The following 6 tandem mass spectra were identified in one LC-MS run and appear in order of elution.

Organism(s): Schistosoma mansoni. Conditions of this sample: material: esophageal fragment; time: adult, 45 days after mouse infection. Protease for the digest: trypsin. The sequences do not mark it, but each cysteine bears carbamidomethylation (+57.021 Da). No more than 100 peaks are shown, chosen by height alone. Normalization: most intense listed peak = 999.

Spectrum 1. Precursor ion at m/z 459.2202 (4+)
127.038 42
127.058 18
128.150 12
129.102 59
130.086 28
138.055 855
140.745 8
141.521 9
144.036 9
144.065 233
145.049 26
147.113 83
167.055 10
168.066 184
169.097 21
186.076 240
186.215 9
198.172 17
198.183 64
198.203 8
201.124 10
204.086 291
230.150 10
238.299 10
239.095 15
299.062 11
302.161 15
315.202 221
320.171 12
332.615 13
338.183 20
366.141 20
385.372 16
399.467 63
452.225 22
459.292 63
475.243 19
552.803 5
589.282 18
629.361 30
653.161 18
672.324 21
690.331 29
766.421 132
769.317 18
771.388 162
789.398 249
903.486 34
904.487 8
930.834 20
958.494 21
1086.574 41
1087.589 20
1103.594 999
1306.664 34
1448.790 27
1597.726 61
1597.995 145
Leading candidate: LSHHNTVPAK with O-linked sugar of composition HexNAc2Hex2 (+730.264 Da) (unlocalised)
Posterior probability: 90%
Ions assigned: 147.11 (y1), 315.20 (y3), 629.36 (y6), 766.42 (y7), 903.49 (y8), 201.12 (b2), 338.18 (b3), 475.24 (b4), 589.28 (b5), 690.33 (b6), 789.40 (b7), 129.10 (y1-H2O), 130.09 (y1-NH3), 320.17 (b3-H2O), 672.32 (b6-H2O), 771.39 (b7-H2O), 138.06 (oxonium HexNAc fragment), 144.07 (oxonium HexNAc fragment), 168.07 (oxonium HexNAc-2H2O), 186.08 (oxonium HexNAc-H2O), 204.09 (oxonium HexNAc), 366.14 (oxonium HexHexNAc), 1103.59 (Y0), 1306.66 (Y1), 169.10 (PA internal), 452.23 (HNTV internal), 904.49 (y8 isotope)

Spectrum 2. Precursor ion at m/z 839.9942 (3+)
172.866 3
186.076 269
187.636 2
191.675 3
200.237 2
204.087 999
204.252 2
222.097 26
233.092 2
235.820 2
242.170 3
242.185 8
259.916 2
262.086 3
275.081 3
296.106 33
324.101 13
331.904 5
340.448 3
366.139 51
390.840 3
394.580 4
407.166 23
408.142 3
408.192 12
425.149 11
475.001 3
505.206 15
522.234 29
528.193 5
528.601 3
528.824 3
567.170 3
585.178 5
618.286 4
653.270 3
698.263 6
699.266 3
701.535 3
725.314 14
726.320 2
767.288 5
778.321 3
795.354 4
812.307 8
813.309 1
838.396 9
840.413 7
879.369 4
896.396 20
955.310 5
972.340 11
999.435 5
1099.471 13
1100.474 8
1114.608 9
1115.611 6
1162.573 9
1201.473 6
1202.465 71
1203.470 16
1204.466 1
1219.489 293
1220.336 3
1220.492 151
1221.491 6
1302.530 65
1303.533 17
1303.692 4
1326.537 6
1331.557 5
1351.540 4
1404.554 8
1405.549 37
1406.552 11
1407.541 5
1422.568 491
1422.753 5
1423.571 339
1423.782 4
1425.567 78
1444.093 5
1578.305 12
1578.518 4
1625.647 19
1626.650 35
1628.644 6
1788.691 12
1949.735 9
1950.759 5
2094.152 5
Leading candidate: CYTCLN(HexNAc4Hex3)CTK
Posterior probability: 90%
Ions assigned: 408.19 (y3), 522.23 (y4), 896.40 (y7), 324.10 (b2), 425.15 (b3), 972.34 (b7), 505.21 (y4-NH3), 296.11 (a2), 186.08 (oxonium HexNAc-H2O), 204.09 (oxonium HexNAc), 366.14 (oxonium HexHexNAc), 407.17 (Y0 3+), 1219.49 (Y0), 1422.57 (Y1), 1625.65 (Y2), 262.09 (TC internal), 275.08 (NC internal), 1220.49 (Y0 isotope), 1221.49 (Y0 2nd isotope), 1423.57 (Y1 isotope), 1626.65 (Y2 isotope)

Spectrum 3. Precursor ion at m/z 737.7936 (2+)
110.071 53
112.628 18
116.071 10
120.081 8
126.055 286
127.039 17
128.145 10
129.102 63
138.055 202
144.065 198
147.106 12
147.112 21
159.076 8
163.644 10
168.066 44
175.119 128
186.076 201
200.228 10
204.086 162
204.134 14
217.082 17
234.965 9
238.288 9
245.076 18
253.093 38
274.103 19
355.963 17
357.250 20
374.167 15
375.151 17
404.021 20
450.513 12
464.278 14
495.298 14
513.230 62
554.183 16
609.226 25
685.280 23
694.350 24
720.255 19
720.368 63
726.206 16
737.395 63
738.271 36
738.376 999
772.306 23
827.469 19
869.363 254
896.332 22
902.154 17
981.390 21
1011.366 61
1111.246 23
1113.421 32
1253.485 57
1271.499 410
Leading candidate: ASDEPSGDHDEL + O-linked sugar of composition HexNAc1 (+203.079 Da) (site open)
Posterior probability: 90%
Ions assigned: 513.23 (y4), 685.28 (y6), 772.31 (y7), 869.36 (y8), 1113.42 (y10), 159.08 (b2), 274.10 (b3), 896.33 (b9), 1011.37 (b10), 138.06 (oxonium HexNAc fragment), 144.07 (oxonium HexNAc fragment), 168.07 (oxonium HexNAc-2H2O), 186.08 (oxonium HexNAc-H2O), 204.09 (oxonium HexNAc), 1271.50 (Y0), 217.08 (DE-CO internal), 245.08 (DE internal), 253.09 (DH internal), 609.23 (PSGDHD internal), 110.07 (Imm-H)

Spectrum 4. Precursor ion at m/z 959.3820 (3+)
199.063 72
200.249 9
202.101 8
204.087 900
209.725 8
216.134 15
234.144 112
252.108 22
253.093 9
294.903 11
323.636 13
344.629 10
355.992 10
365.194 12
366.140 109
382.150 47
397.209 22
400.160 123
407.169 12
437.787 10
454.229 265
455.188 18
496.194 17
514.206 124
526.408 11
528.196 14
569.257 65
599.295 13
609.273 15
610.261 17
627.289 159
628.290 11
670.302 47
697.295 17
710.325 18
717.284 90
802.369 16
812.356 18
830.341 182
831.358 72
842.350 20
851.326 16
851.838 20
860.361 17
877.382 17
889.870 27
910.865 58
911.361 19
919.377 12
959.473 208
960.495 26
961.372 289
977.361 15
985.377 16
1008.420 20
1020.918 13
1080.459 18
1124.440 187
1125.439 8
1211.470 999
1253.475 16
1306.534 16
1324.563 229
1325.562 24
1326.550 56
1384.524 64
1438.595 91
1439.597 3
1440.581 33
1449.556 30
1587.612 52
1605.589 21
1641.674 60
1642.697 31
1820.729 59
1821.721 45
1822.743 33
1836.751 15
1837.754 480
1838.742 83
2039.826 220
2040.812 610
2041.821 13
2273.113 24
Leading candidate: FDHNISYMCTDGYSK, glycosylated (about 1038 Da of glycan, composition uncertain)
Posterior probability: 90%
Ions assigned: 234.14 (y2), 397.21 (y3), 454.23 (y4), 569.26 (y5), 670.30 (y6), 830.34 (y7), 961.37 (y8), 1124.44 (y9), 1211.47 (y10), 1324.56 (y11), 1438.60 (y12), 400.16 (b3), 514.21 (b4), 627.29 (b5), 877.38 (b7), 1008.42 (b8), 1384.52 (b11), 216.13 (y2-H2O), 1306.53 (y11-H2O), 382.15 (b3-H2O), 496.19 (b4-H2O), 609.27 (b5-H2O), 610.26 (b5-NH3), 697.30 (b6-NH3), 860.36 (b7-NH3), 1587.61 (b13-NH3), 599.30 (a5), 204.09 (oxonium HexNAc), 366.14 (oxonium HexHexNAc), 528.20 (oxonium Hex2HexNAc), 919.38 (Y0 2+), 1020.92 (Y1 2+), 1837.75 (Y0), 2040.81 (Y1), 252.11 (HN internal), 253.09 (DH internal), 365.19 (HNI internal), 628.29 (b5 isotope), 1125.44 (y9 isotope), 1325.56 (y11 isotope), 1439.60 (y12 isotope), 1838.74 (Y0 isotope), 2041.82 (Y1 isotope)

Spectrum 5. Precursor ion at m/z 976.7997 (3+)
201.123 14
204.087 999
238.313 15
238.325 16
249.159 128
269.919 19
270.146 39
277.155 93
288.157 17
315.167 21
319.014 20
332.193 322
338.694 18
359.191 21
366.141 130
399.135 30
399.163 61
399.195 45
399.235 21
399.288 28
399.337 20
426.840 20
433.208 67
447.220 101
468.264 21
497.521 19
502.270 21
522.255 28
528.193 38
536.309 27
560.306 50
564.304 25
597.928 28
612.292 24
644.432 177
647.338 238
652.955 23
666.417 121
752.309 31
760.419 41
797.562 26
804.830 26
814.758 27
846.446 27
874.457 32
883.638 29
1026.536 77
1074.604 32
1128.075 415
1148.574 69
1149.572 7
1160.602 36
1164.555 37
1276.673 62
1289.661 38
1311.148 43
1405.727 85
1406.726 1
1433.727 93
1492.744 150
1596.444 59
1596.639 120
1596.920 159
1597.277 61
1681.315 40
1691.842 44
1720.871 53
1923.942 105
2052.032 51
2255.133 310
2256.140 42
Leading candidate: IYSSLAQTDKANLSLDGQK with an N-glycan of about 876 Da, composition not settled
Posterior probability: 90%
Ions assigned: 332.19 (y3), 447.22 (y4), 560.31 (y5), 647.34 (y6), 760.42 (y7), 874.46 (y8), 1289.66 (y12), 277.16 (b2), 564.30 (b5), 1405.73 (b13), 1492.74 (b14), 1720.87 (b16), 315.17 (y3-NH3), 433.21 (b4-H2O), 846.45 (b8-H2O), 1160.60 (b11-H2O), 249.16 (a2), 536.31 (a5), 204.09 (oxonium HexNAc), 366.14 (oxonium HexHexNAc), 528.19 (oxonium Hex2HexNAc), 1026.54 (Y0 2+), 1128.08 (Y1 2+), 2052.03 (Y0), 2255.13 (Y1), 201.12 (SL internal), 270.15 (SSL-H2O internal), 288.16 (SSL internal), 359.19 (SSLA internal), 1406.73 (b13 isotope), 2256.14 (Y1 isotope)

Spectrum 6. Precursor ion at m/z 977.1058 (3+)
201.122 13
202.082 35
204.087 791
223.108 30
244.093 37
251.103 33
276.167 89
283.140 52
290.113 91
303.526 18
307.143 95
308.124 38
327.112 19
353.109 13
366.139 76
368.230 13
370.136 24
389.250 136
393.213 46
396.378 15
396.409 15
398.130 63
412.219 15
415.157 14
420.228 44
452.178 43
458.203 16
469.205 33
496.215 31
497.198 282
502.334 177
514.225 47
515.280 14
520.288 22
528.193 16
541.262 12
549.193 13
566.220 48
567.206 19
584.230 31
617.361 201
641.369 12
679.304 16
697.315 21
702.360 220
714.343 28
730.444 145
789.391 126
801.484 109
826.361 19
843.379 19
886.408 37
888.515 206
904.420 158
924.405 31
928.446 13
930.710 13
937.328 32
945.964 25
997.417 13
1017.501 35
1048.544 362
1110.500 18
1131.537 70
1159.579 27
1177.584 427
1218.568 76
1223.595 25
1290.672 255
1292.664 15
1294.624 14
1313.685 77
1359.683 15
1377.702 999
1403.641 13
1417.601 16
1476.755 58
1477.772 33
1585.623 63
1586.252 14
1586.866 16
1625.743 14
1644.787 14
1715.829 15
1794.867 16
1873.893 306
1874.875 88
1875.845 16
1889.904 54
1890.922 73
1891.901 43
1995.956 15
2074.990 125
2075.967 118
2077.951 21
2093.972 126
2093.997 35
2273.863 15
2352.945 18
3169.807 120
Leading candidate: QGDNVSLECSAIDIITR with an N-glycan of about 1038 Da, composition not settled
Posterior probability: 90%
Ions assigned: 276.17 (y2), 389.25 (y3), 502.33 (y4), 617.36 (y5), 730.44 (y6), 801.48 (y7), 888.52 (y8), 1048.54 (y9), 1177.58 (y10), 1290.67 (y11), 1377.70 (y12), 415.16 (b4), 514.23 (b5), 714.34 (b7), 843.38 (b8), 1159.58 (y10-H2O), 1359.68 (y12-H2O), 398.13 (b4-NH3), 496.22 (b5-H2O), 497.20 (b5-NH3), 584.23 (b6-NH3), 697.32 (b7-NH3), 826.36 (b8-NH3), 204.09 (oxonium HexNAc), 366.14 (oxonium HexHexNAc), 528.19 (oxonium Hex2HexNAc), 945.96 (Y0 2+), 1890.92 (Y0), 2094.00 (Y1), 201.12 (SL internal)